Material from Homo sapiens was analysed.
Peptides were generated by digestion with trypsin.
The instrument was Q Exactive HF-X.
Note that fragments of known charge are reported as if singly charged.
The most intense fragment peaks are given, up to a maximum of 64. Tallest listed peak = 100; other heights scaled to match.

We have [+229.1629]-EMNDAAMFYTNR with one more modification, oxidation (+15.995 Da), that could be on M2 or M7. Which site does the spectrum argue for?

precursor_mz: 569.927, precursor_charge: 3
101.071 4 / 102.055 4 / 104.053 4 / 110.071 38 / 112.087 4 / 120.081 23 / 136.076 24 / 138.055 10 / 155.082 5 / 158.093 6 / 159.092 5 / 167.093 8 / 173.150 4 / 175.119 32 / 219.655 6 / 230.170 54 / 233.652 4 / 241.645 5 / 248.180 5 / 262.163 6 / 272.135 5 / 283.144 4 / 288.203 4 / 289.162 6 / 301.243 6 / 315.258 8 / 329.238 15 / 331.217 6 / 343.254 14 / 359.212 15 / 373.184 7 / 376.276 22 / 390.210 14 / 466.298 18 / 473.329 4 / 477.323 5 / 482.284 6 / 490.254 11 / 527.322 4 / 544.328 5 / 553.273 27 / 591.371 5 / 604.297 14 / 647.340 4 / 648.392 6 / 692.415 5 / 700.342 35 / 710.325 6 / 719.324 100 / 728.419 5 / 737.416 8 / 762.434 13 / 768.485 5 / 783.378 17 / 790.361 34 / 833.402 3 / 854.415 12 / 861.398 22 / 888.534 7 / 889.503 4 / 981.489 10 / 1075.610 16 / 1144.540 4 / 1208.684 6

Site: M7. Peptide: [+229.1629]-EMNDAAM[+15.9949]FYTNR. A modification at M7 accounts for b4 at 719.324, b5 at 790.361 and b6 at 861.398, whereas one at M2 does not.

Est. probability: 99%
Fragment assignments: 102.055 [imm E], 104.053 [imm M], 112.087 [imm R-NH3], 120.081 [imm F], 136.076 [imm Y], 158.093 [y1-NH3], 175.119 [y1], 230.170 [cleaved tag], 272.135 [y2-NH3], 289.162 [y2], 331.217 [a1], 359.212 [b1], 373.184 [y3-NH3], 390.210 [y3], 490.254 [b2], 553.273 [y4], 604.297 [b3], 700.342 [y5], 719.324 [b4], 783.378 [y6-CH4SO], 790.361 [b5], 833.402 [a6], 854.415 [y7-CH4SO], 861.398 [b6]